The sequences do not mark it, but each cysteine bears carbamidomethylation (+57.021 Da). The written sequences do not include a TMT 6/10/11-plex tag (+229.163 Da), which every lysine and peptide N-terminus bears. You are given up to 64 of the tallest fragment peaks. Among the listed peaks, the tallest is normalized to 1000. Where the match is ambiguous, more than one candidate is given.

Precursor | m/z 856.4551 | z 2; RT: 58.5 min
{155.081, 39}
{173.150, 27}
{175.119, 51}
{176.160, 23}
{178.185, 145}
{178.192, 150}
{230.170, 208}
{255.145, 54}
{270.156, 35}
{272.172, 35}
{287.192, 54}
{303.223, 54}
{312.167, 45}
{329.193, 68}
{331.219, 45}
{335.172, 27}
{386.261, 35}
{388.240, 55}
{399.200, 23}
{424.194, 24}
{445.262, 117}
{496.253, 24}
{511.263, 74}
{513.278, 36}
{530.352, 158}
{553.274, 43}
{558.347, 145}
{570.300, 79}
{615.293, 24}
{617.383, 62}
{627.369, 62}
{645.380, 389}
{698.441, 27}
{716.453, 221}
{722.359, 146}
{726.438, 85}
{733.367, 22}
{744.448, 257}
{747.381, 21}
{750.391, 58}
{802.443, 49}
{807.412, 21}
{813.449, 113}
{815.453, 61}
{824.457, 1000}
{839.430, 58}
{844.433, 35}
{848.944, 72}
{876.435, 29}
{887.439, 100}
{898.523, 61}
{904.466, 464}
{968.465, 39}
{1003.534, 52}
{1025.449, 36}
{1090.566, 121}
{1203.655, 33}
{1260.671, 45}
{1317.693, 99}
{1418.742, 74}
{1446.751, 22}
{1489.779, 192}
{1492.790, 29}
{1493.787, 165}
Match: TGGISVPGPM(ox)GPSGPR
Certainty: 0.50
Other possibilities: TGGISVPGP(ox)MGPSGPR, probability 0.30; TGGISVP(ox)GPMGPSGPR, probability 0.15
Protein: Collagen alpha-1(I) chain (COL1A1, P02452) | Position in protein: 172-187 | Species: Homo sapiens | Precursor neutral mass: 1710.896 Da
Peak identities (first sequence): {"175.119": "y_1+", "230.170": "intact tag", "255.145": "y_2-NH3+", "272.172": "y_2+", "303.223": "a_1+", "312.167": "y_3-NH3+", "329.193": "y_3+", "331.219": "b_1+", "388.240": "b_2+", "399.200": "y_4-NH3+", "445.262": "b_3+", "496.253": "y_5-NH3+", "513.278": "y_5+", "530.352": "a_4+", "553.274": "y_6-NH3+", "558.347": "b_4+", "570.300": "y_6+", "617.383": "a_5+", "627.369": "b_5-H2O+", "645.380": "b_5+", "716.453": "a_6+", "726.438": "b_6-H2O+", "744.448": "b_6+", "750.391": "y_8-CH4SO+", "807.412": "y_9-CH4SO+", "824.457": "parent-CH4SO++", "898.523": "b_8+", "904.466": "y_10-CH4SO+", "968.465": "y_10+", "1003.534": "y_11-CH4SO+", "1090.566": "y_12-CH4SO+", "1203.655": "y_13-CH4SO+", "1260.671": "y_14-CH4SO+", "1317.693": "y_15-CH4SO+"}

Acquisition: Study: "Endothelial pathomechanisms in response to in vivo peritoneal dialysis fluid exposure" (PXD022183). The biological source of the sample is Homo sapiens. Protease for the digest: trypsin. Instrument: Q Exactive; fragmentation: HCD.